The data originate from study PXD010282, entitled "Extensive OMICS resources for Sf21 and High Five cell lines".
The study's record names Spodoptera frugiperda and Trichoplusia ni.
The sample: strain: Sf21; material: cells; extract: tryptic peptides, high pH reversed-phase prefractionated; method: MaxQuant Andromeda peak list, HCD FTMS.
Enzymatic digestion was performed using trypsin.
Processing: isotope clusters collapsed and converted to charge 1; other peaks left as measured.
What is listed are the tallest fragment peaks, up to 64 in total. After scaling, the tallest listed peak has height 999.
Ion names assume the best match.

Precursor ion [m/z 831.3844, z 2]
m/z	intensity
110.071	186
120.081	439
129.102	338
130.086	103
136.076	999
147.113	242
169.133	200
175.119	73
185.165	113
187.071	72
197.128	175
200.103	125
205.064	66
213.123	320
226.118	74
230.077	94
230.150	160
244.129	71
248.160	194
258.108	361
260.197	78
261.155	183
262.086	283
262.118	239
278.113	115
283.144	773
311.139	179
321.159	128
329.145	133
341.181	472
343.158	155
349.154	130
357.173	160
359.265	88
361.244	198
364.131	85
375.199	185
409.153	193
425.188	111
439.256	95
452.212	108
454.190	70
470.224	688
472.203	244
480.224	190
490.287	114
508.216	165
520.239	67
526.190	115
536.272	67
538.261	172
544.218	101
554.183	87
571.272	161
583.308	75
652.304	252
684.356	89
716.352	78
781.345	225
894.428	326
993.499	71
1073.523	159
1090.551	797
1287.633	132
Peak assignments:
- 147.113: y1
- 261.155: y2
- 375.199: y3
- 538.261: y4
- 652.304: y5
- 781.345: y6
- 894.428: y7
- 993.499: y8
- 1090.551: y9
- 311.139: b2
- 129.102: y1-H2O
- 130.086: y1-NH3
- 244.129: y2-NH3
- 1073.523: y9-NH3
- 1287.633: y12-CH4SO
- 508.216: b5-CH4SO
- 283.144: a2
- 169.133: internal-PV-CO
- 197.128: internal-PV
- 205.064: internal-GM[+15.9949]
- 262.086: internal-GGM[+15.9949]
- 262.118: internal-FGG
- 278.113: internal-NY
- 409.153: internal-FGGM[+15.9949]
- 439.256: internal-PVLE
- 520.239: internal-LENY
- 120.081: imm. F
- 136.076: imm. Y
Leading candidate: YFGGM[+15.9949]PVLENYNNK (0.99)
Calculated monoisotopic mass: 1660.7555 Da; Matched intensity: 56%; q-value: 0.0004; Protein: 39S ribosomal protein L37, mitochondrial (LOC113504867, A0A7E5WS78); Location: 386-399; Organism: Trichoplusia ni; Order not fixed by the main ion series: Y1-F2, G3-M5